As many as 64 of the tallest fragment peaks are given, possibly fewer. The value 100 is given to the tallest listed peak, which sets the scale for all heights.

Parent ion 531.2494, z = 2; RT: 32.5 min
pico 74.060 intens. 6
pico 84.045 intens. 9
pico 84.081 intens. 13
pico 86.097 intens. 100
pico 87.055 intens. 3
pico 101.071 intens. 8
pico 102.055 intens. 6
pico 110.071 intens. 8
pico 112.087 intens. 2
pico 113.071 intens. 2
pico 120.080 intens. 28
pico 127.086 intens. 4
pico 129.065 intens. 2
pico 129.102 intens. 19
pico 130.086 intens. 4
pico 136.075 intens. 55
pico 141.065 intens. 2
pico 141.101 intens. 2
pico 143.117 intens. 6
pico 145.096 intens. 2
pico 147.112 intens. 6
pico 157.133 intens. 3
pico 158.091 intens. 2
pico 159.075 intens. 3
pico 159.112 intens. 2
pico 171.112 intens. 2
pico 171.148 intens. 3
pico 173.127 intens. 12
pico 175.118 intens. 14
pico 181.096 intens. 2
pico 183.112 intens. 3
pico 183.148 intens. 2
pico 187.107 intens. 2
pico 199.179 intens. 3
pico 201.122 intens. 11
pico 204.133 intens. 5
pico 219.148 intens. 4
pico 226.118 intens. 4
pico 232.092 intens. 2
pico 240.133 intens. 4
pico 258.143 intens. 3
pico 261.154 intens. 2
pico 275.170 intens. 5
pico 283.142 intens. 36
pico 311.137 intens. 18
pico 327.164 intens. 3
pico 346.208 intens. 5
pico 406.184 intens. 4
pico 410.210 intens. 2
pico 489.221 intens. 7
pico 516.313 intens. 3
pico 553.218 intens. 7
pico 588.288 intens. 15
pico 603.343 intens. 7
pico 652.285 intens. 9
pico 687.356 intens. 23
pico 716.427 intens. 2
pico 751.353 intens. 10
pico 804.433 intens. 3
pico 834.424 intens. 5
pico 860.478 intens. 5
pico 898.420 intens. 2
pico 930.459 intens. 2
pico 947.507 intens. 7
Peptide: YFVVM[+15.9949]AC[+57.0215]R (99%)
Modifications: oxidation on M5 and carbamidomethylation on C7 | Formula: C47H72N12O12S2 | Precursor mass error: +0.8 ppm | Backbone bonds with an ion: 6 of 7 | Protein: Protochlorophyllide reductase (PTTT1_LOCUS38557, A0A8J9X695) | Observed mass: 1060.484 Da
Fragment ions: y1 (175.118), y3 (406.184), y4 (553.218), y5 (652.285), y6 (751.353), y7 (898.420), b2 (311.137), y1-NH3 (158.091), y4-CH4SO (489.221), y5-CH4SO (588.288), y6-CH4SO (687.356), y7-CH4SO (834.424), a2 (283.142), imm R-NH3 (112.087), imm F (120.080), imm Y (136.075)
Probably mixed in: ISGSLSGLAAGK/2 at m/z 530.80, with y1 (147.112), b2 (201.122), y2 (204.133), b3 (258.143), y3 (275.170), y4 (346.208), y6 (516.313), y7 (603.343), y8 (716.427), y10 (860.478), y11 (947.507)

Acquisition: This one is from Phaeodactylum tricornutum. Digestion: trypsin. The instrument in this experiment was Q Exactive Plus.